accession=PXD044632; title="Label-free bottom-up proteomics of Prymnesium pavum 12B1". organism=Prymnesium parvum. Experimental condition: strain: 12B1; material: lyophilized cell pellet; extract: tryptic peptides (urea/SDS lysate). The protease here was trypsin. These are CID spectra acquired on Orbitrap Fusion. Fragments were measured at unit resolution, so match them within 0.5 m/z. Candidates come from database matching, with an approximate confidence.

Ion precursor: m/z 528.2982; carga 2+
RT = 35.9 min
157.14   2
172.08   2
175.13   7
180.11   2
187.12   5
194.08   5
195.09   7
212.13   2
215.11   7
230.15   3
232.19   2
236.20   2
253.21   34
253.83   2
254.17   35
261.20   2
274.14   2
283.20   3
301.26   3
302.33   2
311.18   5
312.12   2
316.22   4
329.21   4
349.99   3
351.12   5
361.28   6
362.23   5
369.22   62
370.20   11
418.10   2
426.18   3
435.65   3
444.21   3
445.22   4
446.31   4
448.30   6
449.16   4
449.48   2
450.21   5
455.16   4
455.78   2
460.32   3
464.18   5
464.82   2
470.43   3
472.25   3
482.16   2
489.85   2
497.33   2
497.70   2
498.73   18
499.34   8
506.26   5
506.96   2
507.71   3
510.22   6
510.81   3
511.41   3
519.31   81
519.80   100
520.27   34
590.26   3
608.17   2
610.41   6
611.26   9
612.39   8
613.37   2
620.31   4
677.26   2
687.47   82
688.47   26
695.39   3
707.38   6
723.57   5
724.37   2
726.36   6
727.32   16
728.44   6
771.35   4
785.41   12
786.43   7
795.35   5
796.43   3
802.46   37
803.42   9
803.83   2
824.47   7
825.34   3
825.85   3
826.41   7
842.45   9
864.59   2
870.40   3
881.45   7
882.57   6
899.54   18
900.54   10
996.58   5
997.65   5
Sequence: RPDLQLTGR
Match confidence: 99%
Other candidates: nothing close
Mods: none
Molecular formula: C44H78N16O14
Error: -6.1 ppm
Protein match: GS catalytic domain-containing protein (AB1Y20_014018, A0AB34II45)
Residues: 237-245
Protein's organism: Prymnesium parvum
Neutral mass: 1054.582 Da
Peak assignments: 157.14 [y1-18]; 175.13 [y1]; 232.19 [y2]; 236.20 [b2-18]; 254.17 [b2]; 316.22 [y3-17]; 351.12 [b3-18]; 369.22 [b3]; 370.20 [b3 M+1]; 519.31 [parent-18^2+]; 610.41 [b5]; 687.47 [y6]; 688.47 [y6 M+1]; 785.41 [y7-17]; 786.43 [y7-17 M+1]; 802.46 [y7]; 803.42 [y7 M+1]; 824.47 [b7]; 825.34 [b7 M+1]; 899.54 [y8]; 900.54 [y8 M+1]